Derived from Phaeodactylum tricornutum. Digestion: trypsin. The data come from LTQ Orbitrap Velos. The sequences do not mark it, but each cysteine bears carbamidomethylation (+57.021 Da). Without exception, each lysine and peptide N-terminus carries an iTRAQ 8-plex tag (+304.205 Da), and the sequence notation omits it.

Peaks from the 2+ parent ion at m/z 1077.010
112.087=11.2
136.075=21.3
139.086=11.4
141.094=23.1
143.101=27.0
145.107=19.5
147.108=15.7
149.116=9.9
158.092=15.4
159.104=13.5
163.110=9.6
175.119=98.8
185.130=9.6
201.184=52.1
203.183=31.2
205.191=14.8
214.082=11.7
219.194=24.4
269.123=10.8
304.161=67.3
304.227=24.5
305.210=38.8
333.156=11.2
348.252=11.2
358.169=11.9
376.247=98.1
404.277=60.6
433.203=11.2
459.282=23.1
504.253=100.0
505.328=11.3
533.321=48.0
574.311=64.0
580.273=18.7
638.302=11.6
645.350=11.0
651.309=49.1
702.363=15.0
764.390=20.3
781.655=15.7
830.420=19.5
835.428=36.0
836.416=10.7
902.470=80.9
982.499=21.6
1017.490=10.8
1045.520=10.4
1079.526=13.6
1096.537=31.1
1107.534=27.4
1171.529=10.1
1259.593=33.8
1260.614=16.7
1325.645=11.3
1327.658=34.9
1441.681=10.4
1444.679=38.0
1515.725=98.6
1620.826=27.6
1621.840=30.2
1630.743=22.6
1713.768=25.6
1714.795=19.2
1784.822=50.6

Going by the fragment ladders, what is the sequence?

The neutral mass of the precursor (m/z 1077.010, 2+) is 2152.005 Da.

Start at 19.018 (water plus a proton) and follow the y series from the C-terminus:
y1 175.119: +156.101 = R
y2 304.161: +129.042 = E
y3 433.203: +129.042 = possibly E
y4 580.273: +147.070 = F
y5 651.309: +71.036 = A
y6 764.390: +113.081 = L/I
y7 835.428: +71.038 = A
y8 982.499: +147.071 = F
y9 1096.537: +114.038 = N
y10 1259.593: +163.056 = Y
y12 1444.679: +185.086 = a gap, perhaps A + N, or G + Q
y13 1515.725: +71.046 = A
y14 1630.743: +115.018 = D
How far from the last y ion to MH+? 522.27 = a gap, perhaps A + M(+15.99), or M + S, after taking off the terminal +304.21

b ions, from the N-terminus, starting at a proton (1.007):
b1 376.247: +375.240 = A with the terminal +304.21
b3 638.302: +262.055 = a gap, perhaps D + M(+15.99)
b(n) 1171.529: +533.227 = a stretch that the mass alone does not identify

b 376.247 plus y 1630.743 differs from the neutral mass plus two protons by 147.03 = M(+15.99)

Reading, N- to C-terminus: AM(ox)DA<gap 185.086>YNFALAF<gap 129.042>ER (unresolved stretches are given as masses). Read L as L or I.

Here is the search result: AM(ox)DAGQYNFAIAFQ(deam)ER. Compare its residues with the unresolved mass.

185.086 Da is GQ, whose residues add up to 185.080.
129.042 Da is Q(deam), whose residues add up to 129.043.
Total: 2152.020 Da calculated, 2152.005 Da from the precursor.

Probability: 0.99
Explained peaks: Imm-R-NH3 (112.087) | Imm-Y (136.075) | y1-NH3 (158.092) | y1 (175.119) | y2 (304.161) | intact tag (305.210) | int(NFA) (333.156) | a1 (348.252) | b1 (376.247) | y3 (433.203) | b2-CH4SO (459.282) | b3-CH4SO (574.311) | y4 (580.273) | b3 (638.302) | b4-CH4SO (645.350) | y5 (651.309) | y6 (764.390) | y7 (835.428) | y8 (982.499) | y9-NH3 (1079.526) | y9 (1096.537) | b8-CH4SO (1107.534) | b8 (1171.529) | y10 (1259.593) | b10-CH4SO (1325.645) | y12 (1444.679) | y13 (1515.725) | y14 (1630.743)